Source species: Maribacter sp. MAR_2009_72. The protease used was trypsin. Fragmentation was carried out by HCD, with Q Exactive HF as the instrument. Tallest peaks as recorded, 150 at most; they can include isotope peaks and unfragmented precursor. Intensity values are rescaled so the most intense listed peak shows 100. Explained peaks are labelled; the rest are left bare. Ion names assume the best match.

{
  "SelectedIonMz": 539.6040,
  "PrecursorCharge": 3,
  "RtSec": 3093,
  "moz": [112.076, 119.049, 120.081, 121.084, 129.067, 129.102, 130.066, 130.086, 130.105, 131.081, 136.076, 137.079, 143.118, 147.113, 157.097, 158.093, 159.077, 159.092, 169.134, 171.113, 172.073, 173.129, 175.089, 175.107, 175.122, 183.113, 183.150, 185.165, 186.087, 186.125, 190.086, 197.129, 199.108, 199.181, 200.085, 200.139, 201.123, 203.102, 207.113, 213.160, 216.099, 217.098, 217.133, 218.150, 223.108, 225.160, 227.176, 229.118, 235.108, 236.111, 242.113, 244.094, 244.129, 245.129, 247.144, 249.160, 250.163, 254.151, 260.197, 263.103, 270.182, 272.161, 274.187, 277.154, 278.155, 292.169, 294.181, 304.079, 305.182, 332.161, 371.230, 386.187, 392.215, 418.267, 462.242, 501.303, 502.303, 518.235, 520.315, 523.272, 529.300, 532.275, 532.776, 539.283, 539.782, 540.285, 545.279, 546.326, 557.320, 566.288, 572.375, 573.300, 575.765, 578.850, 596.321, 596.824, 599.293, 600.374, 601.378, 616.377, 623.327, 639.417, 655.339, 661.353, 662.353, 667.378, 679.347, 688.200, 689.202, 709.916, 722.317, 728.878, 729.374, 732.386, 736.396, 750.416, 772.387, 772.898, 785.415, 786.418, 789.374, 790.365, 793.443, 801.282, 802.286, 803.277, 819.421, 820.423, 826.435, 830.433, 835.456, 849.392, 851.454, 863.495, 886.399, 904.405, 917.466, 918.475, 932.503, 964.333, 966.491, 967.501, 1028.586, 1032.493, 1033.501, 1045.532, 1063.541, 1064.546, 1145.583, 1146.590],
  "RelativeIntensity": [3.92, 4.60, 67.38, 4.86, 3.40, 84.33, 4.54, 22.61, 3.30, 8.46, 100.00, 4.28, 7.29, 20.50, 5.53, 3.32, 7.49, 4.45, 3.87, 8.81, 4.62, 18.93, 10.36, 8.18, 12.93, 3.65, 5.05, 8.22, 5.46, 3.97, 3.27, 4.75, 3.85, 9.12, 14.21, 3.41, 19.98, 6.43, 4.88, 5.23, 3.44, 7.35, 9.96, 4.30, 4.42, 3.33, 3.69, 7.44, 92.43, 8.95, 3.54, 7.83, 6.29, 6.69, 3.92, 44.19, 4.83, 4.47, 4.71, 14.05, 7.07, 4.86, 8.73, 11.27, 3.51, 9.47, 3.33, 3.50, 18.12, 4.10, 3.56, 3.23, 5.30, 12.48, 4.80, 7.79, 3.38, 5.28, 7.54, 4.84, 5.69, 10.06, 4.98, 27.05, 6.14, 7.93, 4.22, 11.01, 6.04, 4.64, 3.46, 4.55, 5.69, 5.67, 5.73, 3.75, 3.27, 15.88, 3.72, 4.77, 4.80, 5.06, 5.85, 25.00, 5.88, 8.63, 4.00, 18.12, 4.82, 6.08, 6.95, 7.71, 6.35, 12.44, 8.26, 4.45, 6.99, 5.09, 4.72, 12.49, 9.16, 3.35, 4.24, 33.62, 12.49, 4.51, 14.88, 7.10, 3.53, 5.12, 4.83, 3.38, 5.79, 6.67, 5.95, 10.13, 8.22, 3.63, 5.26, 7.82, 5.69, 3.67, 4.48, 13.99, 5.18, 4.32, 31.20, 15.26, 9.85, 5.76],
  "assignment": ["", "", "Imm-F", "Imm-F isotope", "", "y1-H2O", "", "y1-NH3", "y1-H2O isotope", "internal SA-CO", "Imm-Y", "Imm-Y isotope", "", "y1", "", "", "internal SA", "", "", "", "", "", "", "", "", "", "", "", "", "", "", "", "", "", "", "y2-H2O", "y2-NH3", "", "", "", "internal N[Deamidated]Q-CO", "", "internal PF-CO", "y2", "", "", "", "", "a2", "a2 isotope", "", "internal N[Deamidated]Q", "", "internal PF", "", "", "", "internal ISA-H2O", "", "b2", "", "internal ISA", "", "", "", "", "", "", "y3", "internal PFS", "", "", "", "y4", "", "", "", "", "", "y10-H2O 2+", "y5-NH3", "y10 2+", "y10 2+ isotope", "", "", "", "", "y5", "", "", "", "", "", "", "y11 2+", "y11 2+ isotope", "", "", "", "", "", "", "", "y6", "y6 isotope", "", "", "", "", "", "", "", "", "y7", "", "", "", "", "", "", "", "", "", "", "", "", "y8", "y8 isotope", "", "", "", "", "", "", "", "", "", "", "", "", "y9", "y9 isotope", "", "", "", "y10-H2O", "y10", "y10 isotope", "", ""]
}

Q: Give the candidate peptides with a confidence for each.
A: DFYKPFSAN[Deamidated]QISAK
Certainty: 95%

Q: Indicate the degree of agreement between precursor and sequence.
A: theoretical_mz=539.6034; error=+1.2 ppm.

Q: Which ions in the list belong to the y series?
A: y1, y2, y3, y4, y5, y6, y7, y8, y9, y10 and y11.